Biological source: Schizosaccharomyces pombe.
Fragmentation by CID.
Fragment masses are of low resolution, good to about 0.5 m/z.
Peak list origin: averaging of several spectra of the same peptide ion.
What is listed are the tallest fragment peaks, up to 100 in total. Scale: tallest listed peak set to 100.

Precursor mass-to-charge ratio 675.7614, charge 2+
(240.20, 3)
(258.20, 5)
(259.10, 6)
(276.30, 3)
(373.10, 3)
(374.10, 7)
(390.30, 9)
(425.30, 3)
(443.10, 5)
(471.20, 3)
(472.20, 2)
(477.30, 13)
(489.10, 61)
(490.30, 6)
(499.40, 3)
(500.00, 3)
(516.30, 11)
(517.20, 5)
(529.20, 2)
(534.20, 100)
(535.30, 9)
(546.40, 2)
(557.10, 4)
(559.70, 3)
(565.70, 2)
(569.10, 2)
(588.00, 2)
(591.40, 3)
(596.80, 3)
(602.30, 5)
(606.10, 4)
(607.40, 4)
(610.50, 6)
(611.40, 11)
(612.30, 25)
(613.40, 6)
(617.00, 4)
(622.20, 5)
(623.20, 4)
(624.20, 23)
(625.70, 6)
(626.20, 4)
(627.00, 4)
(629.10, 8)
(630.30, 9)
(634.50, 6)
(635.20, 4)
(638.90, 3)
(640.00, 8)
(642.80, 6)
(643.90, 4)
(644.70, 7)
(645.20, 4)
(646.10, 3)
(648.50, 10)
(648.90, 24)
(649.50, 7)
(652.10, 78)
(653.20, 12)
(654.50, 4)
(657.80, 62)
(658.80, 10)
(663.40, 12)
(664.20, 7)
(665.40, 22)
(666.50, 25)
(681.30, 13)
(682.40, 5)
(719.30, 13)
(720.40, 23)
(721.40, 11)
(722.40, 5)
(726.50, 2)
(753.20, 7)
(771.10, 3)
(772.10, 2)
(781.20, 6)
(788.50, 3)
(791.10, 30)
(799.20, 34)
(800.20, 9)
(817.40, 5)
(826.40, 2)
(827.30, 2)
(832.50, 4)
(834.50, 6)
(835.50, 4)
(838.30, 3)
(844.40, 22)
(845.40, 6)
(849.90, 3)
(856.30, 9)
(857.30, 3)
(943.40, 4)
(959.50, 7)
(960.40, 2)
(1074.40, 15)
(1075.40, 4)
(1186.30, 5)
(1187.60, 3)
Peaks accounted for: 534.20 y5, 652.10 b5-H2O, 489.10 b4-H2O, 799.20 b6-H2O, 844.40 y7, 1074.40 y9, 681.30 y6, 477.30 y4, 653.20 b5-H2O iso1, 516.30 y5-H2O, 611.40 y10++, 535.30 y5 iso1, 800.20 b6-H2O iso1, 856.30 b7-H2O, 390.30 y3, 374.10 b3-H2O, 845.40 y7 iso1, 490.30 b4-H2O iso1, 682.40 y6 iso1, 1186.30 b10-H2O, 817.40 b6, 1075.40 b9, 857.30 b7-H2O iso1, 826.40 y7-H2O
Peptide: EM(ox)DDYFGSNEK
Estimated probability: 99%
PTMs: oxidation on M2 | Source protein: mRNA export protein mlo3 (mlo3, Q09330) | Order not shown by the fragments: E10-K11